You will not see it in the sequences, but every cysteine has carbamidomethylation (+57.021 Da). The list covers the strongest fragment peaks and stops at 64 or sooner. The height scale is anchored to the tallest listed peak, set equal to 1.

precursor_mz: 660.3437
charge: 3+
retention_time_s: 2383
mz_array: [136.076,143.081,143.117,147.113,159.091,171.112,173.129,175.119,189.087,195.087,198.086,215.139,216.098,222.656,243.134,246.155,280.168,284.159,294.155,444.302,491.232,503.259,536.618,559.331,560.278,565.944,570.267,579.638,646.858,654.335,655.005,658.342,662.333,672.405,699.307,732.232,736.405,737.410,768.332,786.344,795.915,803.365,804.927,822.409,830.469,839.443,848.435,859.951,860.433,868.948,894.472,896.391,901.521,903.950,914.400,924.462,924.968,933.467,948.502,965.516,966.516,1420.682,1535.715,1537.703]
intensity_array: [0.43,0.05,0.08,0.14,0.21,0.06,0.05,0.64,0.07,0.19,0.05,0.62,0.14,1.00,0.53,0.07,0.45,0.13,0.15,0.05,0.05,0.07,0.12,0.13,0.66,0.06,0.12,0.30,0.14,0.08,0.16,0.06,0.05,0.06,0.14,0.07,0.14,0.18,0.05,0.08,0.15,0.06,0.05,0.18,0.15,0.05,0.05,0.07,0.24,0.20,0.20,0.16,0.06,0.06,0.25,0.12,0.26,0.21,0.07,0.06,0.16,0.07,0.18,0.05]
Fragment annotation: 175.12 = y1 +R, 444.30 = y3 +IR, 222.66 = y3++, 559.33 = y4 +D, 280.17 = y4++, 646.86 = y10++, 536.62 = y13+++ +SID, 868.95 = y14++ +E, 579.64 = y14+++, 933.47 = y15++ +E, 243.13 = b2 +IE, 1420.68 = b12, 1535.72 = b13 +D, 795.92 = y13-NH3++, 859.95 = y14-H2O++, 860.43 = y14-NH3++, 924.97 = y15-NH3++, 924.46 = b8-H2O, 215.14 = a2, 654.34 = parent-H2O+++, 136.08 = immonium Y
Best hit: IEESIDRVYSLDDIRR (90%)
Modifications: none | Formula: C84H139N25O30 | Error: -1.4 ppm | Explained intensity: 55% | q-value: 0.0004 | Source protein: DNA replication licensing factor MCM6 (MCM6, Q14566) | Protein positions: 559-574 | Protein's organism: Homo sapiens | Observed mass: 1978.009 Da | Residues the ladder does not order: S4-D6, R7-D12, I14-R15

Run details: The sample under study is from Homo sapiens. Conditions of this sample: strain: M9-ENL1; material: cell lysate; extract: neutravidin pull-down with biotinylated micheliolide probe. Proteins were proteolysed with trypsin. The instrument was Q Exactive Plus, and the fragmentation method was HCD.